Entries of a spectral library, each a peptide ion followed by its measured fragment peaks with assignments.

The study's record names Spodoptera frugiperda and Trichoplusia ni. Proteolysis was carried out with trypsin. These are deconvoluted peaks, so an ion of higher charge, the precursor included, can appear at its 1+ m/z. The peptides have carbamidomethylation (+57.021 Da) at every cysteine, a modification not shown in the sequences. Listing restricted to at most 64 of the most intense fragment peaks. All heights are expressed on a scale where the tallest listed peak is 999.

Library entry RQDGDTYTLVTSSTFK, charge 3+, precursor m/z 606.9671
  (1800.883 : 19)
  (1050.486 : 356) "b9+"
  (1032.471 : 129) "b9-H2O+"
  (1025.570 : 50)
  (1022.492 : 118) "a9+"
  (1006.461 : 27)
  (1004.482 : 286)
  (983.541 : 274) "y9+"
  (969.481 : 32)
  (954.530 : 68)
  (937.402 : 711) "b8+"
  (919.391 : 972) "b8-H2O+"
  (909.410 : 78) "a8+"
  (901.378 : 24)
  (893.382 : 141)
  (882.496 : 354) "y8+"
  (855.462 : 116)
  (836.354 : 498) "b7+"
  (818.344 : 77) "b7-H2O+"
  (808.360 : 128) "a7+"
  (802.908 : 16)
  (790.347 : 50)
  (769.411 : 922) "y7+"
  (751.396 : 58) "y7-H2O+"
  (673.290 : 649) "b6+"
  (670.342 : 999) "y6+"
  (655.277 : 165) "b6-H2O+"
  (652.336 : 49) "y6-H2O+"
  (645.291 : 24)
  (629.269 : 31)
  (626.310 : 28)
  (586.343 : 32)
  (572.340 : 14)
  (572.242 : 336) "b5+"
  (569.295 : 293) "y5+"
  (555.218 : 13) "b5-NH3+"
  (506.224 : 13)
  (482.263 : 114) "y4+"
  (457.218 : 35) "b4+"
  (446.201 : 33)
  (400.197 : 60) "b3+"
  (395.230 : 75) "y3+"
  (359.156 : 38)
  (348.156 : 23)
  (337.151 : 28) "b6++"
  (294.181 : 98) "y2+"
  (276.169 : 14) "y2-H2O+"
  (265.118 : 12) "internal TY"
  (258.108 : 33)
  (247.108 : 32) "internal TY-H2O"
  (244.129 : 27)
  (237.122 : 38) "internal TY-CO"
  (225.043 : 12)
  (215.139 : 47) "internal TL"
  (201.122 : 44) "internal VT"
  (187.144 : 104) "internal TL-CO"
  (185.164 : 44)
  (178.210 : 31)
  (173.128 : 25) "internal VT-CO"
  (173.092 : 14)
  (171.076 : 12)
  (147.113 : 58) "y1+"
  (136.076 : 387) "imm(Y)"
  (129.102 : 36) "y1-H2O+"
Certainty: 0.99

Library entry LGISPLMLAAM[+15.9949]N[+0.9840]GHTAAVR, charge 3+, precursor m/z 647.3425
  (1569.796 : 221) "y15+"
  (1478.219 : 67)
  (1359.646 : 341) "y13+"
  (1228.610 : 260) "y12+"
  (1196.648 : 97)
  (1164.581 : 60)
  (1125.622 : 510)
  (1115.525 : 475) "y11+"
  (1051.525 : 104) "y11-CH4SO+"
  (1044.496 : 348) "y10+"
  (980.486 : 84) "y10-CH4SO+"
  (973.442 : 92) "y9+"
  (934.421 : 60)
  (909.452 : 100) "y9-CH4SO+"
  (866.433 : 188)
  (852.499 : 61)
  (846.460 : 939)
  (828.441 : 62)
  (826.417 : 300) "y8+"
  (786.389 : 208)
  (785.401 : 79) "y15++"
  (759.426 : 257)
  (752.382 : 72)
  (737.859 : 63)
  (737.377 : 194)
  (711.387 : 275) "y7+"
  (666.348 : 99)
  (654.357 : 69) "y6+"
  (639.360 : 228)
  (598.827 : 164)
  (589.321 : 73)
  (563.313 : 999)
  (558.268 : 202) "y11++"
  (537.300 : 138)
  (522.750 : 71) "y10++"
  (521.796 : 187)
  (517.310 : 78) "y5+"
  (487.233 : 71) "y9++"
  (460.277 : 74)
  (450.269 : 67) "b5-H2O+"
  (446.220 : 64)
  (424.223 : 81)
  (422.278 : 180)
  (389.238 : 65)
  (371.230 : 82) "b4+"
  (342.186 : 199) "internal PLM"
  (298.177 : 200) "internal ISP"
  (284.198 : 72) "b3+"
  (280.166 : 217) "internal ISP-H2O"
  (260.197 : 229)
  (258.147 : 100) "internal GIS"
  (252.171 : 454)
  (213.160 : 89)
  (211.144 : 307)
  (201.122 : 84)
  (185.165 : 111)
  (185.092 : 93)
  (183.149 : 117)
  (171.113 : 284) "b2+"
  (147.113 : 215)
  (143.118 : 265) "a2+"
  (136.076 : 66)
  (130.086 : 69)
  (129.102 : 113)
Certainty: 0.99

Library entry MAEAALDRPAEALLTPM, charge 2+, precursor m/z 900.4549
  (1553.800 : 732) "b15+"
  (1535.788 : 193) "b15-H2O+"
  (1525.805 : 531) "a15+"
  (1509.784 : 355)
  (1508.800 : 22)
  (1481.788 : 49)
  (1452.751 : 310) "b14+"
  (1424.759 : 280) "a14+"
  (1397.746 : 16) "y13+"
  (1339.669 : 453) "b13+"
  (1326.707 : 24) "y12+"
  (1321.698 : 14)
  (1311.675 : 203) "a13+"
  (1307.698 : 15)
  (1226.585 : 522) "b12+"
  (1222.677 : 17)
  (1213.631 : 25) "y11+"
  (1208.631 : 30)
  (1198.588 : 29) "a12+"
  (1194.676 : 17)
  (1178.667 : 25)
  (1155.549 : 275) "b11+"
  (1151.642 : 19)
  (1137.588 : 21)
  (1127.544 : 19)
  (1107.646 : 20)
  (1095.550 : 22)
  (1095.540 : 37)
  (1080.606 : 19)
  (1036.608 : 14)
  (1026.505 : 29) "b10+"
  (1024.510 : 47)
  (1008.554 : 26)
  (967.524 : 14)
  (937.515 : 20)
  (895.464 : 40)
  (891.455 : 17) "p-H2O++"
  (866.474 : 34)
  (858.415 : 107) "b8+"
  (852.492 : 27)
  (824.420 : 60)
  (753.391 : 87)
  (682.353 : 15)
  (640.306 : 19)
  (587.289 : 18) "b6+"
  (569.273 : 17) "b6-H2O+"
  (512.758 : 22)
  (474.202 : 34) "b5+"
  (443.232 : 25) "y4-H2O+"
  (403.166 : 41) "b4+"
  (369.179 : 17) "internal PAEA"
  (348.159 : 159) "y3+"
  (343.161 : 14) "internal AEAA"
  (332.128 : 68) "b3+"
  (298.141 : 23) "internal PAE"
  (272.123 : 31) "internal AEA"
  (247.111 : 999) "y2+"
  (215.140 : 32) "internal LT"
  (203.085 : 62) "b2+"
  (201.087 : 23) "internal AE"
  (199.108 : 37) "internal TP"
  (175.090 : 34) "a2+"
  (171.113 : 26) "internal TP-CO"
  (150.059 : 20) "y1+"
Certainty: 0.99

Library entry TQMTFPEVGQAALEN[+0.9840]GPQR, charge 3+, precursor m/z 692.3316
  (1436.338 : 65)
  (1383.717 : 986)
  (1203.710 : 68)
  (1141.613 : 407)
  (1141.570 : 334) "y11+"
  (1091.546 : 61)
  (990.504 : 113)
  (987.532 : 67)
  (981.416 : 101)
  (956.478 : 641) "y9+"
  (903.471 : 180)
  (889.452 : 62)
  (888.468 : 200)
  (885.445 : 999) "y8+"
  (835.361 : 147) "b7+"
  (833.444 : 192)
  (832.429 : 362)
  (814.406 : 869) "y7+"
  (798.402 : 62) "y15-H2O++"
  (761.400 : 720)
  (701.324 : 742) "y6+"
  (683.859 : 62)
  (672.249 : 63)
  (609.269 : 111) "b5+"
  (591.263 : 159) "b5-H2O+"
  (589.348 : 104)
  (582.294 : 80)
  (574.233 : 54)
  (572.278 : 482) "y5+"
  (511.251 : 96) "internal PEVGQ"
  (476.270 : 82)
  (467.722 : 58)
  (457.253 : 980) "y4+"
  (444.195 : 73) "b4-H2O+"
  (400.233 : 74) "y3+"
  (395.139 : 93)
  (383.197 : 66) "y3-NH3+"
  (377.198 : 70)
  (326.170 : 65) "internal PEV"
  (324.100 : 59)
  (230.114 : 415) "b2+"
  (227.103 : 107) "internal PE"
  (215.139 : 58)
  (205.762 : 54)
  (201.124 : 49)
  (200.105 : 47)
  (199.108 : 46) "internal PE-CO"
  (199.071 : 80)
  (186.088 : 111) "internal GQ"
  (178.209 : 213)
  (175.118 : 111) "y1+"
  (155.082 : 53) "internal GP"
  (147.112 : 72)
  (136.076 : 74)
  (132.343 : 40)
  (129.103 : 46)
  (120.081 : 55) "imm(F)"
Certainty: 0.99

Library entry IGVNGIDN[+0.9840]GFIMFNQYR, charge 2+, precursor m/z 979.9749
  (1689.761 : 83) "y14+"
  (1672.745 : 22) "y14-NH3+"
  (1575.725 : 245) "y13+"
  (1558.721 : 10)
  (1518.717 : 115) "y12+"
  (1405.622 : 999) "y11+"
  (1388.605 : 78) "y11-NH3+"
  (1387.617 : 36) "y11-H2O+"
  (1292.588 : 77)
  (1290.596 : 607) "y10+"
  (1272.577 : 90)
  (1244.586 : 54)
  (1175.568 : 748) "y9+"
  (1159.547 : 10)
  (1158.563 : 24)
  (1118.543 : 185) "y8+"
  (971.477 : 238) "y7+"
  (858.394 : 364) "y6+"
  (727.353 : 188) "y5+"
  (711.324 : 10)
  (669.348 : 15)
  (580.285 : 123) "y4+"
  (563.254 : 18) "y4-NH3+"
  (537.305 : 12) "b6-NH3+"
  (526.336 : 41)
  (509.308 : 60)
  (466.243 : 45) "y3+"
  (452.286 : 12)
  (449.216 : 11) "y3-NH3+"
  (441.245 : 48) "b5+"
  (438.236 : 23)
  (424.221 : 98) "b5-NH3+"
  (413.249 : 54) "a5+"
  (400.183 : 23) "internal NGID"
  (396.224 : 91)
  (384.224 : 41) "b4+"
  (367.196 : 38) "b4-NH3+"
  (356.228 : 11) "a4+"
  (342.178 : 37)
  (339.204 : 94)
  (338.180 : 46) "y2+"
  (328.161 : 52) "internal GVNG"
  (325.152 : 43)
  (285.157 : 81) "internal NGI"
  (271.140 : 69) "internal GVN"
  (270.182 : 34) "b3+"
  (268.128 : 12)
  (257.160 : 12)
  (240.133 : 27)
  (239.176 : 24)
  (226.118 : 19)
  (225.160 : 12)
  (214.119 : 25) "internal VN"
  (178.239 : 13)
  (175.119 : 66) "y1+"
  (172.071 : 82) "internal NG"
  (171.114 : 69) "b2+"
  (157.097 : 28) "internal GV"
  (129.103 : 25) "internal GV-CO"
Certainty: 0.99

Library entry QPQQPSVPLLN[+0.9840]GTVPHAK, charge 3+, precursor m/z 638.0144
  (1147.650 : 353) "y11+"
  (1129.637 : 63) "y11-H2O+"
  (1050.595 : 110) "y10+"
  (1032.586 : 18) "y10-H2O+"
  (975.529 : 198) "b9+"
  (957.517 : 172) "b9-H2O+"
  (947.522 : 21)
  (937.512 : 529) "y9+"
  (929.517 : 36)
  (919.500 : 89) "y9-H2O+"
  (862.445 : 41) "b8+"
  (824.428 : 999) "y8+"
  (806.412 : 123) "y8-H2O+"
  (791.407 : 24)
  (765.390 : 574) "b7+"
  (747.378 : 396) "b7-H2O+"
  (737.396 : 28) "a7+"
  (730.354 : 105)
  (729.367 : 25)
  (719.382 : 92)
  (709.401 : 189) "y7+"
  (702.360 : 18)
  (692.389 : 19)
  (678.312 : 29)
  (666.321 : 67) "b6+"
  (652.377 : 47) "y6+"
  (648.309 : 181) "b6-H2O+"
  (631.285 : 75)
  (630.300 : 25)
  (630.293 : 48)
  (607.276 : 21)
  (562.262 : 30) "b5-NH3+"
  (551.334 : 39) "y5+"
  (540.278 : 15)
  (494.299 : 14) "internal PSVPL"
  (482.236 : 67) "b4+"
  (465.210 : 179) "b4-NH3+"
  (464.225 : 46) "b4-H2O+"
  (452.262 : 582) "y4+"
  (439.254 : 44) "internal PLLN[+0.9840]"
  (437.216 : 24)
  (434.252 : 36) "y4-H2O+"
  (412.221 : 19) "internal QPSV"
  (406.172 : 15)
  (365.190 : 23)
  (355.208 : 31) "y3+"
  (354.178 : 99) "b3+"
  (337.151 : 105) "b3-NH3+"
  (324.229 : 46) "internal PLL"
  (306.157 : 25) "internal PHA"
  (284.162 : 16) "internal PSV"
  (266.150 : 26) "internal PSV-H2O"
  (257.124 : 52) "internal QQ"
  (240.098 : 20)
  (235.119 : 81) "internal PH"
  (226.119 : 15) "b2+"
  (218.151 : 30) "y2+"
  (212.103 : 14)
  (211.145 : 157) "internal PL"
  (209.091 : 20) "b2-NH3+"
  (207.123 : 16) "internal PH-CO"
  (183.150 : 155) "internal PL-CO"
  (167.082 : 26)
  (146.093 : 23)
Certainty: 0.99